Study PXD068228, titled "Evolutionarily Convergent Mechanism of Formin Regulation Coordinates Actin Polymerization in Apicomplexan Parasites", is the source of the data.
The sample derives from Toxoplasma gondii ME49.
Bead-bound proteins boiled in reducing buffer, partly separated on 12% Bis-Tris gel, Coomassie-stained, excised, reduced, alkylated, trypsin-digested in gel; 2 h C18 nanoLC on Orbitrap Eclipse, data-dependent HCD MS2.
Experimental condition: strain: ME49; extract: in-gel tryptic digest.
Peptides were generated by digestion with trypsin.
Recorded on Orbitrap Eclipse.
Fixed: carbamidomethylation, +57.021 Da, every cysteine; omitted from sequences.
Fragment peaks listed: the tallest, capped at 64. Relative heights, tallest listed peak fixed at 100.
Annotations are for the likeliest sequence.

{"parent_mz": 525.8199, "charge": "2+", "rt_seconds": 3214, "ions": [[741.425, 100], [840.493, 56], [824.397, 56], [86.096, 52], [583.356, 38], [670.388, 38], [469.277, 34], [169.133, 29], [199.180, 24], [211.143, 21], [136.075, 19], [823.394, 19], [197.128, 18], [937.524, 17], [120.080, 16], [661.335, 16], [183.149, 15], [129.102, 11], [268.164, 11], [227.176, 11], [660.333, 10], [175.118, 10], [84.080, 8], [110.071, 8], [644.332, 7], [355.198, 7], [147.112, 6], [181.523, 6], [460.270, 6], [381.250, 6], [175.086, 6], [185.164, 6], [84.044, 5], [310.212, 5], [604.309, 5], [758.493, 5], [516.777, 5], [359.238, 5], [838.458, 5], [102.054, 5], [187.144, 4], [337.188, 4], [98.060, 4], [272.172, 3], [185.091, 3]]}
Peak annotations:
imm(L/I) 86.096
int(PV-CO) 169.133
y1 175.118
a2 183.149
int(SP) 185.091
int(PV) 197.128
b2 211.143
int(PVA) 268.164
y2 272.172
b3 310.212
int(PVAS) 355.198
b4 381.250
y9-H2O++ 460.270
y9++ 469.277
y5 583.356
y6 670.388
y7 741.425
y8 840.493
Top hit: LPVASPTLPR (near certain)
Chemical formula: C48H83N13O13; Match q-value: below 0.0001; Precursor neutral mass: 1049.625 Da; Order not shown by the fragments: P6-L8